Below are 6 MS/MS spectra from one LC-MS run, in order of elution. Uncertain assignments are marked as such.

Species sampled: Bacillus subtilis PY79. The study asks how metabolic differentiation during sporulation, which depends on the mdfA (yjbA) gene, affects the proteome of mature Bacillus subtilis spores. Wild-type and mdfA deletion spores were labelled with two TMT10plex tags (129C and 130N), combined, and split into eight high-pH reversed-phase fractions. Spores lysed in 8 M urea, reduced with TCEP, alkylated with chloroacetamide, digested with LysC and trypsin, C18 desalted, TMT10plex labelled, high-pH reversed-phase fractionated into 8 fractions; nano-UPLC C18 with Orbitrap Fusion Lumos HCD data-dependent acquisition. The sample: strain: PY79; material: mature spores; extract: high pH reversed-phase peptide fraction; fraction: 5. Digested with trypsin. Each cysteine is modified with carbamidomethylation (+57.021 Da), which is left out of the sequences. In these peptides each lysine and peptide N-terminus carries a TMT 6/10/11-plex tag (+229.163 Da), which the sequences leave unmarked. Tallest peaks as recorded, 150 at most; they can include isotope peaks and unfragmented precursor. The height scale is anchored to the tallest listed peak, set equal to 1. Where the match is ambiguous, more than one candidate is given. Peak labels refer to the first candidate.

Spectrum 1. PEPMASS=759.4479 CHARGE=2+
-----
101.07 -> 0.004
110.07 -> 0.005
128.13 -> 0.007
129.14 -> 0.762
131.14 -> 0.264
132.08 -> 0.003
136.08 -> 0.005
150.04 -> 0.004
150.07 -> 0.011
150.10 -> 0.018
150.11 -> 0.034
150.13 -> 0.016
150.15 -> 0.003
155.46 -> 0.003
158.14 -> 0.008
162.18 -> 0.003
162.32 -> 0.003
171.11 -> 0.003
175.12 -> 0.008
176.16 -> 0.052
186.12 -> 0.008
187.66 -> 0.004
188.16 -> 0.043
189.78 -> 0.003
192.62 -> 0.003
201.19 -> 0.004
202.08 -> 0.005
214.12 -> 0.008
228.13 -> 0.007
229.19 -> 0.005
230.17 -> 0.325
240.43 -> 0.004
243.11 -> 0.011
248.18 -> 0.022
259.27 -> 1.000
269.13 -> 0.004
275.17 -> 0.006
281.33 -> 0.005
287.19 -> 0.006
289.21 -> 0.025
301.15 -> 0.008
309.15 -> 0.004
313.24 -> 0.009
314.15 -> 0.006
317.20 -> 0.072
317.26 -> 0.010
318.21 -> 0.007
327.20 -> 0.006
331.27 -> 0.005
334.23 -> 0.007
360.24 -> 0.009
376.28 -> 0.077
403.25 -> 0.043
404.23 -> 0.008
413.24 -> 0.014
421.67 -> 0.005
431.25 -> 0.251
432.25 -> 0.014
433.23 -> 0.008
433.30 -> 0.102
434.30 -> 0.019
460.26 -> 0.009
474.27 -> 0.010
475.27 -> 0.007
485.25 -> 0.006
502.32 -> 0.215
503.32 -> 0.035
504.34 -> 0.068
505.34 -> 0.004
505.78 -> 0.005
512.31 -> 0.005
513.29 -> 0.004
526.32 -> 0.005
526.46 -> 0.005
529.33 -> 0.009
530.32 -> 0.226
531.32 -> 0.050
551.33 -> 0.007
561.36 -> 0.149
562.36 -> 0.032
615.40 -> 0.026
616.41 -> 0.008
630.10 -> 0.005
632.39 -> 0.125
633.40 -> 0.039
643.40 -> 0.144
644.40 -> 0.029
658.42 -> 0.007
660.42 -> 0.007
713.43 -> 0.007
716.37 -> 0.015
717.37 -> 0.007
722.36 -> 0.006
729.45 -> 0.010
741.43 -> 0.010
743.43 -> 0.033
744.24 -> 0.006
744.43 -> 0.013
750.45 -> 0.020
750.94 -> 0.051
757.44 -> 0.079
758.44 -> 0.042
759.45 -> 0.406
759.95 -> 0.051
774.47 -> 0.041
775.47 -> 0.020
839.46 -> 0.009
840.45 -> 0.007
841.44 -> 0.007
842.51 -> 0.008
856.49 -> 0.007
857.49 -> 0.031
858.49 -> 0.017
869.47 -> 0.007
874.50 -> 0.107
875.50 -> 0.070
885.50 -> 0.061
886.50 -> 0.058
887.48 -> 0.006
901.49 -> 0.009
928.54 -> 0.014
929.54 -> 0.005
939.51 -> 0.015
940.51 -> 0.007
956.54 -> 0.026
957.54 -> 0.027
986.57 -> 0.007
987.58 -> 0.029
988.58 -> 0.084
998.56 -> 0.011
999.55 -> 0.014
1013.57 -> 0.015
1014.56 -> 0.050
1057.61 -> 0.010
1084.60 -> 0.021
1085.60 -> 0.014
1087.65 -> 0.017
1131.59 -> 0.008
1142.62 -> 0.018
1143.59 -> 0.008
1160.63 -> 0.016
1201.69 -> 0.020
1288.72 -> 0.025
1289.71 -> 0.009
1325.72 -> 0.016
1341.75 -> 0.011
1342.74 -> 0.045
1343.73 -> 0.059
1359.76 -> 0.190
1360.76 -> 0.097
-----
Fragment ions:
* 101.07 = immonium Q
* 128.13 = reporter
* 129.14 = reporter
* 131.14 = reporter
* 186.12 = internal NV-28
* 214.12 = internal NV
* 228.13 = internal IN
* 230.17 = cleaved tag
* 243.11 = internal NQ
* 289.21 = a1
* 314.15 = internal NQA
* 317.20 = b1
* 318.21 = b1 isotope
* 327.20 = internal NVI
* 376.28 = y1
* 403.25 = a2
* 413.24 = b2-18
* 431.25 = b2
* 432.25 = b2 isotope
* 433.30 = y2
* 434.30 = y2 isotope
* 502.32 = a3
* 503.32 = a3 isotope
* 504.34 = y3
* 505.34 = y3 isotope
* 512.31 = b3-18
* 513.29 = b3-17
* 530.32 = b3
* 531.32 = b3 isotope
* 561.36 = y4
* 562.36 = y4 isotope
* 615.40 = a4
* 616.41 = a4 isotope
* 632.39 = y5
* 633.40 = y5 isotope
* 643.40 = b4
* 644.40 = b4 isotope
* 729.45 = a5
* 743.43 = y6-17
* 744.43 = y6-17 isotope
* 757.44 = b5
* 758.44 = b5 isotope
* 874.50 = y7
* 875.50 = y7 isotope
* 885.50 = b6
* 886.50 = b6 isotope
* 928.54 = a7
* 929.54 = a7 isotope
* 939.51 = b7-17
* 940.51 = b7-17 isotope
* 956.54 = b7
* 957.54 = b7 isotope
* 987.58 = y8
* 988.58 = y8 isotope
* 1013.57 = b8
* 1014.56 = b8 isotope
* 1084.60 = b9
* 1085.60 = b9 isotope
Top hit: SNVINQAGAGK at M+1
Match probability: 99%
Alternatives: n/a
Modified residues: only the fixed ones | Chemical formula: C59[13C]8H115N17[15N]2O20 | Calculated monoisotopic mass: 1515.8775 Da | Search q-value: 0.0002

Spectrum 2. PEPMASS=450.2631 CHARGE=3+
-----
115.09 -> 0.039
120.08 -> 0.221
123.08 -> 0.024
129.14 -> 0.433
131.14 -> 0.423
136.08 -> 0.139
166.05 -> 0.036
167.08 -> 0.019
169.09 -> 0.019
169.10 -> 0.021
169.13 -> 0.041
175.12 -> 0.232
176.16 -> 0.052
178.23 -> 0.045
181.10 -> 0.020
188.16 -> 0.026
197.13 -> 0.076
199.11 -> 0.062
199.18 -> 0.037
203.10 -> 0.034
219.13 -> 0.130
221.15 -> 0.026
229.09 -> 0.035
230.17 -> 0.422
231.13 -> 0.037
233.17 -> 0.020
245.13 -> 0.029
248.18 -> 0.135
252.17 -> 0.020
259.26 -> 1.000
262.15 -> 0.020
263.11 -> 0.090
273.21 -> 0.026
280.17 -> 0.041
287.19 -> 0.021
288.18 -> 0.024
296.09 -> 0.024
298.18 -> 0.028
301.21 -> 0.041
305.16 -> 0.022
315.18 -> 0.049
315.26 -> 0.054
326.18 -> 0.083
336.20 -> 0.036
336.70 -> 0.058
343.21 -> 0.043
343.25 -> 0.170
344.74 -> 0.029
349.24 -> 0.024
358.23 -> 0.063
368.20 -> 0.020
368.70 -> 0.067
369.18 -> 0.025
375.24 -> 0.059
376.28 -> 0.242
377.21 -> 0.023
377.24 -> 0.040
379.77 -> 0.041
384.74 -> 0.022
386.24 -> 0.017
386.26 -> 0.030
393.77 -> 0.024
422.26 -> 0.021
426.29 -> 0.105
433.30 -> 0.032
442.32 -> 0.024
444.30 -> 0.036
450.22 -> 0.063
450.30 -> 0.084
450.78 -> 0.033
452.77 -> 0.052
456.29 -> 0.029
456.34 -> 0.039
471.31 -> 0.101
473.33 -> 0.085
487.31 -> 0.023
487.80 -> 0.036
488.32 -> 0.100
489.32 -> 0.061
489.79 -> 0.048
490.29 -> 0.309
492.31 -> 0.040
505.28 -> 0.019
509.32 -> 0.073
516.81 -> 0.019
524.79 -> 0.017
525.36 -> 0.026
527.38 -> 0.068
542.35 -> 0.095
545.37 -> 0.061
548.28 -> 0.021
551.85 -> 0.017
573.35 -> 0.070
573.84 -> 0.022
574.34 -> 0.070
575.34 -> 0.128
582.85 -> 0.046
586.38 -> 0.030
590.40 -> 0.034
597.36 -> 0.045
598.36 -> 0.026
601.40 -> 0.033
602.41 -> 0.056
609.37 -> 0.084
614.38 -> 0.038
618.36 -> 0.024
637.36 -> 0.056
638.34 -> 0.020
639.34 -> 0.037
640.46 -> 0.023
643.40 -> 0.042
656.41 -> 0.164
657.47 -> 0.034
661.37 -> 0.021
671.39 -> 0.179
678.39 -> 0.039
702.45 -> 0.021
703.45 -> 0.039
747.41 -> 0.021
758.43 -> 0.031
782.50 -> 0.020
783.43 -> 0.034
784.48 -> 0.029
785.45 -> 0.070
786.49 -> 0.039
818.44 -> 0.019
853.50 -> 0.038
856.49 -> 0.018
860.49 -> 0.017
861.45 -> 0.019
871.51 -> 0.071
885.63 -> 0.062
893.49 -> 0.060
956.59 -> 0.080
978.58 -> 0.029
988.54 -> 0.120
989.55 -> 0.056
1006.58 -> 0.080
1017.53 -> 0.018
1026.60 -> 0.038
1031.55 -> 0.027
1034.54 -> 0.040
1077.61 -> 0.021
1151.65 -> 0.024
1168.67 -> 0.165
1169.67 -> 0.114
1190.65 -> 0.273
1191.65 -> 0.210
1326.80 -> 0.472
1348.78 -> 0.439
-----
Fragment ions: no ion series assigned
Top hit: unknown

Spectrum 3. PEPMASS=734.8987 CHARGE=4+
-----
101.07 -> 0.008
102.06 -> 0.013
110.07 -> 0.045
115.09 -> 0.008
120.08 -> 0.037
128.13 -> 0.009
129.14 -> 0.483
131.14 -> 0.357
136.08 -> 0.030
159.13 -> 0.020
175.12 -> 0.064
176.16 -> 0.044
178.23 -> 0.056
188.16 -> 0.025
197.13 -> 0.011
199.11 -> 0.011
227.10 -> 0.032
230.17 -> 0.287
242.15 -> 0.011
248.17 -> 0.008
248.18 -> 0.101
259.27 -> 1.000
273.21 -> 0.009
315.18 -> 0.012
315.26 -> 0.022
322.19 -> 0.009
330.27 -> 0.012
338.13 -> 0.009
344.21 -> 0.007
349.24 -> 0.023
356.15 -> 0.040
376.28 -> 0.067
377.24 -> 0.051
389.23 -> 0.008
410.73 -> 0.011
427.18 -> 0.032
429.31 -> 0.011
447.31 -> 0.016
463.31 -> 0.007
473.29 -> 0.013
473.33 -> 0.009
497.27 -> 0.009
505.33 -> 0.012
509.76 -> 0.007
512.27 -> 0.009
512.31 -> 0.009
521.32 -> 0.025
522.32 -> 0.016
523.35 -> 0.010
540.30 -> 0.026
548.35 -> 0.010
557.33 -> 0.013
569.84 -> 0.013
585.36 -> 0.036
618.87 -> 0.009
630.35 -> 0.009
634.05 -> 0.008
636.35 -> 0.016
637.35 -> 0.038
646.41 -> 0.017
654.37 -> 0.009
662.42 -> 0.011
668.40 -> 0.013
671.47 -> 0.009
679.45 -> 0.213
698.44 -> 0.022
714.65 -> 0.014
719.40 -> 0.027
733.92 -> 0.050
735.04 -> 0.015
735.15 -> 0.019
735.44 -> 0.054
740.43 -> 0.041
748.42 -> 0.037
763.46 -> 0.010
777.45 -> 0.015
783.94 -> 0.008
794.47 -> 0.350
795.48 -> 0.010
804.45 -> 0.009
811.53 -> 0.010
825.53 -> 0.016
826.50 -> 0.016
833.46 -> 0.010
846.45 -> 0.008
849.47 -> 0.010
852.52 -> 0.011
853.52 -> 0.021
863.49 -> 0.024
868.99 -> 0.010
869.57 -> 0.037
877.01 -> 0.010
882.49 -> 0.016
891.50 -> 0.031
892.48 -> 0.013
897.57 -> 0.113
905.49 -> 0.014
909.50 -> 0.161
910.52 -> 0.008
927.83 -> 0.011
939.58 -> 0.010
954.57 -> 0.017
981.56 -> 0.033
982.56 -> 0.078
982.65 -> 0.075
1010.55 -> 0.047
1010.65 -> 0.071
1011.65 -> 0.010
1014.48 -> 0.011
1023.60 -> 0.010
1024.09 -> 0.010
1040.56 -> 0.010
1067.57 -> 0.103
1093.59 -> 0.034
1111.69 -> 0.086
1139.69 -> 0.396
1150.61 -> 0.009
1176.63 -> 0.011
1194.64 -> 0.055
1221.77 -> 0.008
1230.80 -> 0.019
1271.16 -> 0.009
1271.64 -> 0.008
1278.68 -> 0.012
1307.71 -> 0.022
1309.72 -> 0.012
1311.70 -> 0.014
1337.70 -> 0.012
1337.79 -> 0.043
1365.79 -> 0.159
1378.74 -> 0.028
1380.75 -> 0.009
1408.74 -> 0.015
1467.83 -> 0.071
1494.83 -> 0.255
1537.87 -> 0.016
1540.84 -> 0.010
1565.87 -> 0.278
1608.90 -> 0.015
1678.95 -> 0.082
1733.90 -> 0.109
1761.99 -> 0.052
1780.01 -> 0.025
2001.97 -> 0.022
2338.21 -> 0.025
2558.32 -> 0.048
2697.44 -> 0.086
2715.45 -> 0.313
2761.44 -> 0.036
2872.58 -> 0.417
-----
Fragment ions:
* 102.06 = immonium E
* 120.08 = immonium F
* 128.13 = reporter
* 129.14 = reporter
* 131.14 = reporter
* 136.08 = immonium Y
* 175.12 = y1
* 230.17 = cleaved tag
* 322.19 = y2
* 338.13 = internal EPE-18
* 349.24 = a1
* 356.15 = internal EPE
* 377.24 = b1
* 389.23 = y4-17^2
* 427.18 = internal PEEA
* 497.27 = y6-17^2
* 512.31 = a2
* 540.30 = b2
* 618.87 = b6^2
* 662.42 = y3-17
* 679.45 = y3
* 763.46 = internal YKIE
* 777.45 = y4-17
* 794.47 = y4
* 795.48 = y4 isotope
* 869.57 = a3
* 891.50 = y5-18
* 892.48 = y5-17
* 897.57 = b3
* 909.50 = y5
* 982.65 = a4
* 1010.55 = y6
* 1010.65 = b4
* 1011.65 = b4 isotope
* 1093.59 = y7-64
* 1111.69 = a5
* 1139.69 = b5
* 1194.64 = y8-64
* 1307.71 = y9-64
* 1337.79 = a7
* 1365.79 = b7
* 1494.83 = b8
* 1537.87 = a9
* 1565.87 = b9
* 1678.95 = b10
* 1733.90 = y13-64
* 1761.99 = b11-18
* 1780.01 = b11
Top hit: FYKIEPEEALTM[+15.9949]TN[+0.9840]DKFR
Match probability: 90%
Alternatives: n/a
Modified residues: oxidation on M12 and deamidation on N14 | Chemical formula: C125[13C]12H213N26[15N]3O39S | Calculated monoisotopic mass: 2935.5610 Da

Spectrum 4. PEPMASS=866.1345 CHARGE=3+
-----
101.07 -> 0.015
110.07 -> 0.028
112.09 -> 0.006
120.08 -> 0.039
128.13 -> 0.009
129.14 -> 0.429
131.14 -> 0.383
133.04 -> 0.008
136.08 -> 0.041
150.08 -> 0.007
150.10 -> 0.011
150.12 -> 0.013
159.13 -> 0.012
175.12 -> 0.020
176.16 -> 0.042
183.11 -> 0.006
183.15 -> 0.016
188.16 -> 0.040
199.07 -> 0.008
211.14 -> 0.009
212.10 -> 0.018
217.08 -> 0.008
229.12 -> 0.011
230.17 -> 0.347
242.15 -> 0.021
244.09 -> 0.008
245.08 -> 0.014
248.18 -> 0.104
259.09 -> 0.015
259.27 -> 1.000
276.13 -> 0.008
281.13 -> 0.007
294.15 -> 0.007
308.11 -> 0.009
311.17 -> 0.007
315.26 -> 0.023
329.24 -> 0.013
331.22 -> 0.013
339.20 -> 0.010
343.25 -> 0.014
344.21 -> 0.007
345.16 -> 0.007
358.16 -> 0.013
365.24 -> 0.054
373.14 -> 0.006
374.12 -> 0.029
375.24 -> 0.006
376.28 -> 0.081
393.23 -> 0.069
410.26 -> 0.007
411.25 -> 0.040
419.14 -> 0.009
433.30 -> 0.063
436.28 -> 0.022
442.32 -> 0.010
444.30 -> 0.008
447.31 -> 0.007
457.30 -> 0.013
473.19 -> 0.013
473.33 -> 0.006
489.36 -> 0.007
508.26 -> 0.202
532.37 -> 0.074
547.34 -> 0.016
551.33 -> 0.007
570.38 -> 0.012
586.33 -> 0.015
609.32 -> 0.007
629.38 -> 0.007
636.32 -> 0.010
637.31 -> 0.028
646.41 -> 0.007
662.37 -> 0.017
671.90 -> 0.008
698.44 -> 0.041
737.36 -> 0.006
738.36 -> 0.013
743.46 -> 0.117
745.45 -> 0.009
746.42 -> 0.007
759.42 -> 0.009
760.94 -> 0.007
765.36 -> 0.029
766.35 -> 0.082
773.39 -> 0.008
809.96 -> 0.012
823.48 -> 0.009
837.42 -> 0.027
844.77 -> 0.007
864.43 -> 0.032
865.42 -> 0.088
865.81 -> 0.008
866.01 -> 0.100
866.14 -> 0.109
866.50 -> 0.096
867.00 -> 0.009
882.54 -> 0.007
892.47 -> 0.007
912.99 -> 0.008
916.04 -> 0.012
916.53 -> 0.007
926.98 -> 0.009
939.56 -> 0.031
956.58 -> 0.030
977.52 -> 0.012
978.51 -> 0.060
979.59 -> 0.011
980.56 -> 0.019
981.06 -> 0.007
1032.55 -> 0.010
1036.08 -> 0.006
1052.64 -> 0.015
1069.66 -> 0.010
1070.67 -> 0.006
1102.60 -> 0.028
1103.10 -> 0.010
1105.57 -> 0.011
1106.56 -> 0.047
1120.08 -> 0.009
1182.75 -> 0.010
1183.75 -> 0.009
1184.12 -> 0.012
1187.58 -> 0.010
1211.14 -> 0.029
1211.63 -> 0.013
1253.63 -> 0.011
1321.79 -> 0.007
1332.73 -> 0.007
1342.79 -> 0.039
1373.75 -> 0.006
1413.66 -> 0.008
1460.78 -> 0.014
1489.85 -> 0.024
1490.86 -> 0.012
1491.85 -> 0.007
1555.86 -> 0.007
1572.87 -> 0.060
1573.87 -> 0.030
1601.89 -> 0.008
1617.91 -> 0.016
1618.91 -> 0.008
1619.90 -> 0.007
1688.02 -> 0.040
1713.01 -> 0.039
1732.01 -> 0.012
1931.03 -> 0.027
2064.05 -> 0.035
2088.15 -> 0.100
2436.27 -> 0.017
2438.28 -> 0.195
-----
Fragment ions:
* 101.07 = immonium Q
* 112.09 = immonium R-17
* 120.08 = immonium F
* 128.13 = reporter
* 129.14 = reporter
* 131.14 = reporter
* 133.04 = immonium C(cam)
* 136.08 = immonium Y
* 230.17 = cleaved tag
* 311.17 = internal PNV
* 358.16 = internal EEV
* 365.24 = a1
* 374.12 = internal N[+0.9840]EE
* 376.28 = y1
* 393.23 = b1
* 433.30 = y2
* 473.19 = internal N[+0.9840]EEV
* 508.26 = b2
* 532.37 = y3
* 629.38 = y4-17
* 637.31 = b3
* 646.41 = y4
* 671.90 = y10^2
* 738.36 = a4
* 743.46 = y5
* 766.35 = b4
* 865.81 = p^3
* 866.14 = p^3 isotope
* 882.54 = y6-17
* 926.98 = b13^2
* 939.56 = y7-17
* 956.58 = y7
* 978.51 = b6
* 1052.64 = y8-17
* 1069.66 = y8
* 1070.67 = y8 isotope
* 1106.56 = b7
* 1182.75 = y9
* 1183.75 = y9 isotope
* 1253.63 = b8
* 1342.79 = y10
* 1413.66 = b9
* 1489.85 = y11
* 1490.86 = y11 isotope
* 1617.91 = y12
* 1618.91 = y12 isotope
* 1619.90 = y12 2nd isotope
* 2064.05 = b15
* 2088.15 = y16
Top hit: YN[+0.9840]EEVIQFCLIGRPNVGK at M+1
Match probability: 90%
Alternatives: n/a
Modified residues: deamidation on N2 | Chemical formula: C111[13C]8H189N27[15N]2O33S | Calculated monoisotopic mass: 2594.3932 Da

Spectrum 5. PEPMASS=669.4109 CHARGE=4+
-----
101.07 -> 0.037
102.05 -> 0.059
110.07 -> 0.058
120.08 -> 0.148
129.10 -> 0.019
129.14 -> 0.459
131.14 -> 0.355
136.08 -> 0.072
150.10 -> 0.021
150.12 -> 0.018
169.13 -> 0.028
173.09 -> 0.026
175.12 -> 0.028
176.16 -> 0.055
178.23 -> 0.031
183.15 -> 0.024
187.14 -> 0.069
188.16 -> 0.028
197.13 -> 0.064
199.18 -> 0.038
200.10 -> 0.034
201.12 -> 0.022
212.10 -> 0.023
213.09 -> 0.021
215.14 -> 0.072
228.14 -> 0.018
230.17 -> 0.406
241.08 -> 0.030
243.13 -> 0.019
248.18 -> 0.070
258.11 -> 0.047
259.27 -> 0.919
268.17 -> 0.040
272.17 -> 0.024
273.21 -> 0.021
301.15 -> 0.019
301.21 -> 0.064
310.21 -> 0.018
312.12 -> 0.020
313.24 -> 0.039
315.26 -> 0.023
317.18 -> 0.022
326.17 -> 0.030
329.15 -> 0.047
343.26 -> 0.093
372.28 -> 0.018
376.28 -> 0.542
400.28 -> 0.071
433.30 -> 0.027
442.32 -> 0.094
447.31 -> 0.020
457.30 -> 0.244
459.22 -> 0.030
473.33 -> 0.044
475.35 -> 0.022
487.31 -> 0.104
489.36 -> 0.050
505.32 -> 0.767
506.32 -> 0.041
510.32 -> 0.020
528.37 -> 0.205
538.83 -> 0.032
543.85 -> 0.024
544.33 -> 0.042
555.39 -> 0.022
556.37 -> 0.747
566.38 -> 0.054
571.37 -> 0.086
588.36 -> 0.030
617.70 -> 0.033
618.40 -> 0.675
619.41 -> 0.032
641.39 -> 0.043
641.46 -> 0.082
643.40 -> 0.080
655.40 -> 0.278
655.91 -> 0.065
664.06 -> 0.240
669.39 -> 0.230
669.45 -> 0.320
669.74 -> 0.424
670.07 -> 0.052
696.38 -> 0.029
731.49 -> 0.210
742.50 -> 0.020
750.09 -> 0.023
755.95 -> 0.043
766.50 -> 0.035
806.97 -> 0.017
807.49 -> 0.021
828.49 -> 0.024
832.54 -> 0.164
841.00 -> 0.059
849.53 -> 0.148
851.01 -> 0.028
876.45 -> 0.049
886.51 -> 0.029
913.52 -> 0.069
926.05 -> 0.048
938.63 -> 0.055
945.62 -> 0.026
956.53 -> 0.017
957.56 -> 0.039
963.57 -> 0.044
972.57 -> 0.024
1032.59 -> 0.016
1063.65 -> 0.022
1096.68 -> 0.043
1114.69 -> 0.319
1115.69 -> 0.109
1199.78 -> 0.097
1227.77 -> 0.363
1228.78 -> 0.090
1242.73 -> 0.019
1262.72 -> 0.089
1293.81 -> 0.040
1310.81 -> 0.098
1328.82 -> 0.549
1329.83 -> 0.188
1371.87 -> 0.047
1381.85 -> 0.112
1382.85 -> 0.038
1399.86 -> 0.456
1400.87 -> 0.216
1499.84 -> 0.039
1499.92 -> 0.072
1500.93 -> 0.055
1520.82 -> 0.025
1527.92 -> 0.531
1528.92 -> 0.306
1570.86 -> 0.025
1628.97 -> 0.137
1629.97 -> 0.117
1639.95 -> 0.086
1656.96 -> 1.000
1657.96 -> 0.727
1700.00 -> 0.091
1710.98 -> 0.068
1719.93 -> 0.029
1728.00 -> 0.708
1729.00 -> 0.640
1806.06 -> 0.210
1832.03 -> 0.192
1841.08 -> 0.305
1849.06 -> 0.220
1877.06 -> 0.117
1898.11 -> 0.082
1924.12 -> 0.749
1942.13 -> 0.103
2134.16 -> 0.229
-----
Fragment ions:
* 101.07 = immonium Q
* 102.05 = immonium E
* 129.14 = reporter
* 131.14 = reporter
* 173.09 = internal TA
* 187.14 = internal LT-28
* 197.13 = internal LT-18
* 200.10 = internal AQ
* 215.14 = internal LT
* 230.17 = cleaved tag
* 243.13 = internal IE
* 258.11 = internal QE
* 301.15 = internal TAQ
* 315.26 = a1
* 329.15 = internal AQE
* 343.26 = b1
* 376.28 = y1
* 442.32 = b2
* 487.31 = y2-18
* 505.32 = y2
* 506.32 = y2 isotope
* 528.37 = internal GKL
* 544.33 = internal EGK
* 571.37 = b3
* 618.40 = y3
* 619.41 = y3 isotope
* 655.91 = b8-18^2
* 731.49 = y4
* 755.95 = b10-17^2
* 832.54 = y5
* 945.62 = y6
* 1096.68 = b6-18
* 1114.69 = b6
* 1115.69 = b6 isotope
* 1199.78 = a7
* 1227.77 = b7
* 1228.78 = b7 isotope
* 1310.81 = b8-18
* 1328.82 = b8
* 1329.83 = b8 isotope
* 1371.87 = a9
* 1381.85 = b9-18
* 1382.85 = b9-18 isotope
* 1399.86 = b9
* 1400.87 = b9 isotope
* 1499.92 = a10
* 1500.93 = a10 isotope
* 1527.92 = b10
* 1528.92 = b10 isotope
* 1628.97 = a11
* 1629.97 = a11 isotope
* 1639.95 = b11-17
* 1656.96 = b11
* 1657.96 = b11 isotope
* 1700.00 = a12
* 1710.98 = b12-17
* 1728.00 = b12
* 1729.00 = b12 isotope
* 1841.08 = b13
* 1924.12 = b14-18
* 1942.13 = b14
Top hit: LVEEGKLTAQEALTLIEK at M+2
Match probability: 99%
Alternatives: n/a
Modified residues: only the fixed ones | Chemical formula: C112[13C]12H213N24[15N]3O36 | Calculated monoisotopic mass: 2671.5980 Da | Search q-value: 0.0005

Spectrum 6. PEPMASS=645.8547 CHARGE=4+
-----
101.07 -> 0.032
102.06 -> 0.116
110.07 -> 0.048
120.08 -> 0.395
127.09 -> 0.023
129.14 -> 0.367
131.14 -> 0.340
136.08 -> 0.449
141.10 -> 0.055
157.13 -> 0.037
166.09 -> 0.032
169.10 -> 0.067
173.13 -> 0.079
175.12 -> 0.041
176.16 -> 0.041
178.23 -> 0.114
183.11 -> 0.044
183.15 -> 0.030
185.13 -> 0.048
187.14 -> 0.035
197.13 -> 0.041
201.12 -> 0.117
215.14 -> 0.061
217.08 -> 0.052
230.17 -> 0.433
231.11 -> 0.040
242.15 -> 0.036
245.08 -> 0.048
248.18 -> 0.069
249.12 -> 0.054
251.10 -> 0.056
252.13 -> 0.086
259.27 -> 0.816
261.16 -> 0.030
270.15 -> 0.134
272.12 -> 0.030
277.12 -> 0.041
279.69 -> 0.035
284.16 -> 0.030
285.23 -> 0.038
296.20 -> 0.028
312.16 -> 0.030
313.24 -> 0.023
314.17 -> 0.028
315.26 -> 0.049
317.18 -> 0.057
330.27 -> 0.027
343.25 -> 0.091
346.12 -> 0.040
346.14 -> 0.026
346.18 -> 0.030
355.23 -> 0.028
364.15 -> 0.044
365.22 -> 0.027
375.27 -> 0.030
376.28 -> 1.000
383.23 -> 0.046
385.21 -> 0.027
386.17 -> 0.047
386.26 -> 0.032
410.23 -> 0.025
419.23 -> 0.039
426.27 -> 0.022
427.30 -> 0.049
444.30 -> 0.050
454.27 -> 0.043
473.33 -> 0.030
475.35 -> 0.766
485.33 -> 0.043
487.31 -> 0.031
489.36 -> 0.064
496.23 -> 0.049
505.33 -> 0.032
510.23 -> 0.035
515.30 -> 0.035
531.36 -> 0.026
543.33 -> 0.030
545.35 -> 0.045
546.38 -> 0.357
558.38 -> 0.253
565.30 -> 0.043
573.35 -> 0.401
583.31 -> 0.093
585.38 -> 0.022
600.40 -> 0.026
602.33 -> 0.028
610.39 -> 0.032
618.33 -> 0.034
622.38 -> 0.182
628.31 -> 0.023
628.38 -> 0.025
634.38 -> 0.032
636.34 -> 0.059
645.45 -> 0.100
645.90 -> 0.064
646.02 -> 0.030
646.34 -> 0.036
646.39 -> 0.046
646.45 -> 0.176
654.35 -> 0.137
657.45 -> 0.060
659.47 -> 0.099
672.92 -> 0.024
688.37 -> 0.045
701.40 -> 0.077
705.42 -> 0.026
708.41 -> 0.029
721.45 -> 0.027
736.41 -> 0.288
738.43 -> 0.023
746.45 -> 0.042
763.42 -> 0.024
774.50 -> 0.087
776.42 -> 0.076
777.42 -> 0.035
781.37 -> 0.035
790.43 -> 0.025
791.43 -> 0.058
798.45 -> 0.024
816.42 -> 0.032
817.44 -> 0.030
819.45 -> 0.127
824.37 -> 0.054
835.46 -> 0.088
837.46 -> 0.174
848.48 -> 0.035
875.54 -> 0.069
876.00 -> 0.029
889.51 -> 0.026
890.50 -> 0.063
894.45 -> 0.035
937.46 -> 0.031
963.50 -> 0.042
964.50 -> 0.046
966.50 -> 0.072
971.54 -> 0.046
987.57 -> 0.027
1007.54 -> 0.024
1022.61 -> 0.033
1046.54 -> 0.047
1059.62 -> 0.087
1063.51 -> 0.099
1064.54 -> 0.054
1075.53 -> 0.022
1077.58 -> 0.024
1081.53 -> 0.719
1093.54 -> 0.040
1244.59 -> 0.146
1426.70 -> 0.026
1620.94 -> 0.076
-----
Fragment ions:
* 102.06 = immonium E
* 120.08 = immonium F
* 129.14 = reporter
* 131.14 = reporter
* 136.08 = immonium Y
* 157.13 = internal LA-28
* 173.13 = internal IS-28
* 183.11 = internal IS-18
* 185.13 = internal LA
* 201.12 = internal IS
* 217.08 = internal TD
* 230.17 = cleaved tag
* 231.11 = internal FT-18
* 245.08 = internal ED
* 249.12 = internal FT
* 261.16 = internal LF
* 315.26 = a1
* 343.25 = b1
* 346.12 = internal TED
* 346.14 = internal FTD-18
* 364.15 = internal FTD
* 376.28 = y1
* 444.30 = b2
* 475.35 = y2
* 545.35 = a3
* 546.38 = y3
* 573.35 = b3
* 659.47 = y4
* 708.41 = a4
* 736.41 = b4
* 774.50 = y5
* 798.45 = y12-18^2
* 819.45 = b5-18
* 837.46 = b5
* 875.54 = y6
* 966.50 = b6
* 1022.61 = y7
* 1063.51 = b7-18
* 1081.53 = b7
* 1244.59 = b8
* 1426.70 = b10-18
Top hit: ITEYTEDYISLFTDLAVK at M+1
Match probability: 99%
Alternatives: n/a
Modified residues: only the fixed ones | Chemical formula: C114[13C]8H189N21[15N]2O37 | Calculated monoisotopic mass: 2578.3824 Da | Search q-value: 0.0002